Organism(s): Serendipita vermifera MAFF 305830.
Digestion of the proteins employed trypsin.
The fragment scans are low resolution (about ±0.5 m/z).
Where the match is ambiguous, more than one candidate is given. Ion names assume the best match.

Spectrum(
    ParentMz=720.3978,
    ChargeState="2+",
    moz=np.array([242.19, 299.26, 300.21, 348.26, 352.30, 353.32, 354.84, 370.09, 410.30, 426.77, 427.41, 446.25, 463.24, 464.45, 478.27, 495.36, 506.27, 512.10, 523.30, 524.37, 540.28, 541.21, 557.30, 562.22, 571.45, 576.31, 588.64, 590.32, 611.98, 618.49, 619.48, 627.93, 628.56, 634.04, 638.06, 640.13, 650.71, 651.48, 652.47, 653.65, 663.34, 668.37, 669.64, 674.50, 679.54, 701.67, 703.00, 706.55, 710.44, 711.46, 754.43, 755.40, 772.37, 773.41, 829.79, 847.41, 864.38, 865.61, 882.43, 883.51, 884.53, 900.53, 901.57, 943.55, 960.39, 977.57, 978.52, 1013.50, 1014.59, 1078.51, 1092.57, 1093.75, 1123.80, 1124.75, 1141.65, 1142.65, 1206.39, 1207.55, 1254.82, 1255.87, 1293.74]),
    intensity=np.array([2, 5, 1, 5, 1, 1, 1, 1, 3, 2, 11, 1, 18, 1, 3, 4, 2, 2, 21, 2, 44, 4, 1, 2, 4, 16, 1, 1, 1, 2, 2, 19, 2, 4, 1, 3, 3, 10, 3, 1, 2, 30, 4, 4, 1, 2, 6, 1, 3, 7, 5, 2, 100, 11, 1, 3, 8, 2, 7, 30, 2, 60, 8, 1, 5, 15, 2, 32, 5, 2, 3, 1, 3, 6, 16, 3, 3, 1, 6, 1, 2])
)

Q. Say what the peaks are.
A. {"772.37": "y7+", "900.53": "y8+", "540.28": "b5+", "1013.50": "y9+", "883.51": "y8-NH3+", "668.37": "b6+", "523.30": "b5-NH3+", "627.93": "y11++", "463.24": "y4+", "1141.65": "y10+", "576.31": "y5+", "977.57": "b9+", "773.41": "y7+ 13C", "427.41": "b4+", "651.48": "b6-NH3+", "864.38": "b8+", "901.57": "y8+ 13C", "711.46": "parent-H2O++", "882.43": "y8-H2O+", "1254.82": "y11+", "348.26": "y3+", "1014.59": "y9+ 13C", "299.26": "b3+", "754.43": "y7-H2O+", "571.45": "y10++", "541.21": "b5+ 13C", "847.41": "b8-NH3+", "652.47": "b6-NH3+ 13C", "410.30": "b4-NH3+", "1092.57": "b10+", "1142.65": "y10+ 13C", "524.37": "b5-NH3+ 13C", "978.52": "b9+ 13C", "1293.74": "b12+", "884.53": "y8-NH3+ 13C", "1093.75": "b10+ 13C", "1255.87": "y11+ 13C"}

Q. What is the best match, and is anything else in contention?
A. [Carbamidomethyl]-GALQIQPVLDNSK
Est. probability: 85%
Runners-up: another sequence or form, probability 15%

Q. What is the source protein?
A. Carbohydrate-binding module family 13 protein (M408DRAFT_26567, A0A0C2WEV1), residues 27 to 39.

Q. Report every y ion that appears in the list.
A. y3, y4, y5, y7, y8, y9, y10 and y11.

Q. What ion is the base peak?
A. That's y7+ at m/z 772.37, in other words the last 7 residues (PVLDNSK), charge 1+.

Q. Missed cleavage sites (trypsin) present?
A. Missed sites: 0.